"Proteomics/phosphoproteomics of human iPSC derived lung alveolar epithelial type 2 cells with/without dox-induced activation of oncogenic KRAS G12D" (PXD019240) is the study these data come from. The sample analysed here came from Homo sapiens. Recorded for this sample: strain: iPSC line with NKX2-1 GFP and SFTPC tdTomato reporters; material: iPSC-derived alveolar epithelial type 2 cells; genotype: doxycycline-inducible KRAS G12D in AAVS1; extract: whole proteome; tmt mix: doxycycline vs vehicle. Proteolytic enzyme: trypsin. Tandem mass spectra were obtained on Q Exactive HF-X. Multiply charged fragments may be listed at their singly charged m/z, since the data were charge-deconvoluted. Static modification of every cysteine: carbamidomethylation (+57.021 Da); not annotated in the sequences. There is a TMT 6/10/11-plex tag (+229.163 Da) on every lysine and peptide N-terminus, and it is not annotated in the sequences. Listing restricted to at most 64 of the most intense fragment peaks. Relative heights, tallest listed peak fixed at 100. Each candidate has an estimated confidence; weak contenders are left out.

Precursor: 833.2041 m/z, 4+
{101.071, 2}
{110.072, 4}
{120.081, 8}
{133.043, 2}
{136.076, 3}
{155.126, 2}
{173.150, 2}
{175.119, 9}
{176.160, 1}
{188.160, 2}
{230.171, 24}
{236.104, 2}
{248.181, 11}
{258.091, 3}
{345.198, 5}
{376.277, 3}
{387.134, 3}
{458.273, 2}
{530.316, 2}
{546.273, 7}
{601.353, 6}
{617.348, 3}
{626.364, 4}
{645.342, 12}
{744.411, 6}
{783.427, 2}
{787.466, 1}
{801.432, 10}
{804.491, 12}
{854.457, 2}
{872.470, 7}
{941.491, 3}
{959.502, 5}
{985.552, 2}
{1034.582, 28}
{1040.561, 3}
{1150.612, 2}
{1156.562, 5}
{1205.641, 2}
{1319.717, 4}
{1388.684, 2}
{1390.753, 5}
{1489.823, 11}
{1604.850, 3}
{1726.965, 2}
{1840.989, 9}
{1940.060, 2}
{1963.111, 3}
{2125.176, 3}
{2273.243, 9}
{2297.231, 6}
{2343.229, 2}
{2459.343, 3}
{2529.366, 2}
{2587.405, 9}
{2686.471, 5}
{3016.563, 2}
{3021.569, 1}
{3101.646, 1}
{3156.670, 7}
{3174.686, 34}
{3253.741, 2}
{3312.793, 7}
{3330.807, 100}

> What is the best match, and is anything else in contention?
DGGSVVGASVFYKDVAGLDTEGSKQR 0.99

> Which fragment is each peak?
175.119 = y1+, 804.491 = y5+, 1034.582 = y7+, 1319.717 = y10+, 1390.753 = y11+, 1489.823 = y12+, 1604.850 = y13+, 2125.176 = y15+, 2529.366 = y19+, 345.198 = b1+, 546.273 = b4+, 645.342 = b5+, 744.411 = b6+, 801.432 = b7+, 872.470 = b8+, 959.502 = b9+, 1205.641 = b11+, 1840.989 = b14+, 1940.060 = b15+, 787.466 = y5-NH3+, 783.427 = b7-H2O+, 854.457 = b8-H2O+, 941.491 = b9-H2O+, 1040.561 = b10-H2O+, 617.348 = a5+, 101.071 = Q immonium, 120.081 = F immonium, 136.076 = Y immonium, 230.171 = tag ion

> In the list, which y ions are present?
y1, y5, y7, y10, y11, y12, y13, y15 and y19.

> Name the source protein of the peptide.
C-Jun-amino-terminal kinase-interacting protein 4 (SPAG9, O60271), residues 702 to 727.

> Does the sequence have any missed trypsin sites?
Cleavage did not occur after K13 and K24; the total is 2.

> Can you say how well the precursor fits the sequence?
That is an error of 0.0 ppm, since the calculated m/z is 833.2041.